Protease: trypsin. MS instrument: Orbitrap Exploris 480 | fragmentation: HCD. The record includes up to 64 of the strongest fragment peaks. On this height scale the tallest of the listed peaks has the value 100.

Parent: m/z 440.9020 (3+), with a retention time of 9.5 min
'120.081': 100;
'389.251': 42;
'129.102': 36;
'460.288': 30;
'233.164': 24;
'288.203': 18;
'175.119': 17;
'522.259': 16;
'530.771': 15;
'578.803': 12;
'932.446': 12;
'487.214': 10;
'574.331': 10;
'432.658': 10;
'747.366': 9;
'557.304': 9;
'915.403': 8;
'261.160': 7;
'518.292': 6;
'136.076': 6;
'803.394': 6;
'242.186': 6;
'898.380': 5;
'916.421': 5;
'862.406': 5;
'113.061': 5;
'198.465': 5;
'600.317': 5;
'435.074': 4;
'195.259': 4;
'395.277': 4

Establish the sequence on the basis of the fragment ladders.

Charge 3+ and m/z 440.9020 put the neutral mass of the precursor at 1319.684 Da.

y series, C-terminal end first, starting from the mass of water plus a proton (19.018):
y1 175.119: +156.101 = R
y2 288.203: +113.084 = L/I
y4 460.288: +172.085 = perhaps A + T (order unknown)
y5 574.331: +114.043 = N
y7 803.394: +229.063 = perhaps D + N (order unknown)
Remainder from the last y ion to MH+: 517.30 = residues left unassigned

Series: b; read from: N-terminus; start: a proton (1.007):
b2 261.160: +260.153 = perhaps F + L/I (order unknown)
b3 389.251: +128.091 = K
b4 518.292: +129.041 = E
b6 747.366: +229.074 = perhaps D + N (order unknown)
b8 932.446: +185.080 = perhaps A + N, or G + Q (order unknown)
From the final b ion to the whole peptide (MH+ minus water): 370.23 = residues left unassigned

Joining the ladders at b 932.446 and y 460.288: 71.04 = A
Joining the ladders at b 932.446 and y 288.203: 101.05 = T

What the steps support is [260.153 Da]KE[229.074 Da]NATLR; they leave the rest open. Leu and Ile weigh the same, so both are written L.

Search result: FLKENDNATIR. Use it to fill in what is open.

The gap of 260.153 is FL, calculated 260.152.
The gap of 229.074 is ND, calculated 229.070.
Total: 1319.683 Da calculated, 1319.684 Da from the precursor.

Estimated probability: 99%
Marked peaks: imm. F (120.081), y1 (175.119), a2 (233.164), LK internal (242.186), b2 (261.160), y2 (288.203), b3 (389.251), y4 (460.288), KEND internal (487.214), b4 (518.292), y9-NH3(2+) (522.259), y9(2+) (530.771), y5-NH3 (557.304), y5 (574.331), y10-NH3(2+) (578.803), b6 (747.366), y7 (803.394), b8 (932.446)